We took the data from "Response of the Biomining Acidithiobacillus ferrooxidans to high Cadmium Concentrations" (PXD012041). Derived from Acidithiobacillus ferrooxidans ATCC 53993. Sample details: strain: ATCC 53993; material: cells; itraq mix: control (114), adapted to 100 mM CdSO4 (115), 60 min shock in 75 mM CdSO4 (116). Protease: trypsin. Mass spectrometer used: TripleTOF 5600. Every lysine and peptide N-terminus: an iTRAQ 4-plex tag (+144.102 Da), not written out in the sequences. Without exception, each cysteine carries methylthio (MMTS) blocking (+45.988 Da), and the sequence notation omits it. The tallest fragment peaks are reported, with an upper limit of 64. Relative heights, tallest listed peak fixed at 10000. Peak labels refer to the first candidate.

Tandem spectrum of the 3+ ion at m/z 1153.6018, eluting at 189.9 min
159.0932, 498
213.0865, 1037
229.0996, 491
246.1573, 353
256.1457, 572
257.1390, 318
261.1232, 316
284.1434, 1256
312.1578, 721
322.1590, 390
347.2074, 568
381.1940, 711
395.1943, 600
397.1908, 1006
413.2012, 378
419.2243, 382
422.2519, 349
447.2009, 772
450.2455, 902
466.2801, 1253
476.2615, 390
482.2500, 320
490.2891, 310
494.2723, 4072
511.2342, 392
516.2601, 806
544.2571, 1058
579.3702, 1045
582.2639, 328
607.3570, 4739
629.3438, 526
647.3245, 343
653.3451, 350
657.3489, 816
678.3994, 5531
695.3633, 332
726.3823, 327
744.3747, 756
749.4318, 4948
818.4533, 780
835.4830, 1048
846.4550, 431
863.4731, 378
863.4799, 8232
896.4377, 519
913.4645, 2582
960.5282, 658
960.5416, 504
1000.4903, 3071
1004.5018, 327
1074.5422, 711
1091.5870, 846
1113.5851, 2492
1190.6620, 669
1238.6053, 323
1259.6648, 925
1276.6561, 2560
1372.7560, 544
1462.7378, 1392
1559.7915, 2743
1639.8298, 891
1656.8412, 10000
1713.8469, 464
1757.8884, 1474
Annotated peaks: 159.0932 is immonium W, 213.0865 is internal-PD, 246.1573 is b1, 256.1457 is internal-PW-CO, 261.1232 is internal-PY, 284.1434 is internal-PW, 312.1578 is internal-PDV, 347.2074 is b2, 381.1940 is internal-PPW, 466.2801 is a3, 476.2615 is b3-H2O, 490.2891 is y4, 494.2723 is b3, 544.2571 is internal-PPWY, 579.3702 is a4, 607.3570 is b4, 647.3245 is internal-PWYLS, 653.3451 is y5, 657.3489 is internal-PPWYL, 678.3994 is b5, 744.3747 is internal-PPWYLS, 749.4318 is b6, 835.4830 is a7, 846.4550 is b7-NH3, 863.4731 is b7, 896.4377 is y7-NH3, 913.4645 is y7, 960.5282 is b8, 1000.4903 is y8, 1074.5422 is b9-NH3, 1091.5870 is b9, 1113.5851 is y9, 1190.6620 is b10, 1259.6648 is b11-H2O, 1276.6561 is y10, 1372.7560 is b12-H2O, 1462.7378 is y11, 1559.7915 is y12, 1639.8298 is y13-NH3, 1656.8412 is y13, 1757.8884 is y14
Rank 1: TTFLAANPMVSLPDVTPPWYLSPYYAMLR (prob. 99%)
Modifications: only the fixed ones
Monoisotopic mass: 3457.7576 Da
Error: +7.5 ppm
Backbone bonds with an ion: 20 of 28
Measured neutral mass: 3457.784 Da